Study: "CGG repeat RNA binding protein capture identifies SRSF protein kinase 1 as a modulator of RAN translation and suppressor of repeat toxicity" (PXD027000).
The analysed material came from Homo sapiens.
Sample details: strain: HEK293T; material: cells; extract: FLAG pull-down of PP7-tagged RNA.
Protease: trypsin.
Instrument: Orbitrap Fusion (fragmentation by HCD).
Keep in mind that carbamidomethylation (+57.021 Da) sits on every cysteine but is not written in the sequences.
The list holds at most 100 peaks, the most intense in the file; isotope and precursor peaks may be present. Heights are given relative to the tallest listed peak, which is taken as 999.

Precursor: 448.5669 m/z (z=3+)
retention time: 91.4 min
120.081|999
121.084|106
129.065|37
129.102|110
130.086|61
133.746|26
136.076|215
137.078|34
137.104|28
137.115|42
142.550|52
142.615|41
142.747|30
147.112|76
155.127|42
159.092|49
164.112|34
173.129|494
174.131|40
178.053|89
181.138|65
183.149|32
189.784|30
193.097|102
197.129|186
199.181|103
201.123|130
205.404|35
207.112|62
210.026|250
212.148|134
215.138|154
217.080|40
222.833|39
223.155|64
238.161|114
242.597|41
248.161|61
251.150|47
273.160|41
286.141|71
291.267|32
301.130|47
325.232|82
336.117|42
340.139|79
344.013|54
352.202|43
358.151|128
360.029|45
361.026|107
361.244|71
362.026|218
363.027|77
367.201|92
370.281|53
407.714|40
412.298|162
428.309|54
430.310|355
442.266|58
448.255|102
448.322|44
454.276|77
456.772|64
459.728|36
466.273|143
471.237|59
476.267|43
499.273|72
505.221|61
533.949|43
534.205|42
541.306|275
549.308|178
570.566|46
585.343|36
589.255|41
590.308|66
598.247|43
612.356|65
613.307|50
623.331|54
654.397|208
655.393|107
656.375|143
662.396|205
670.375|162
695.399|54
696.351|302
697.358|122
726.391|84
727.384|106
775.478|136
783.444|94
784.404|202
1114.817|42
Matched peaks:
181.138 y1
238.161 y2
367.201 y3
466.273 y4
613.307 y5
726.391 y6
505.221 b4
164.112 y1-NH3
549.308 y5-CH4SO
662.396 y6-CH4SO
775.478 y7-CH4SO
590.308 y10-NH3^2
286.141 internal VEG
358.151 internal GYH
471.237 internal GYHI
120.081 immonium F
136.076 immonium Y
121.084 immonium F 13C
137.078 immonium Y 13C
Matches:
1. FGYHIIM[Oxidation]VEGR[Label:13C(6)] - good
Precursor error: -0.8 ppm
Share of listed intensity explained: 29%
Backbone bonds with an ion: 7 of 10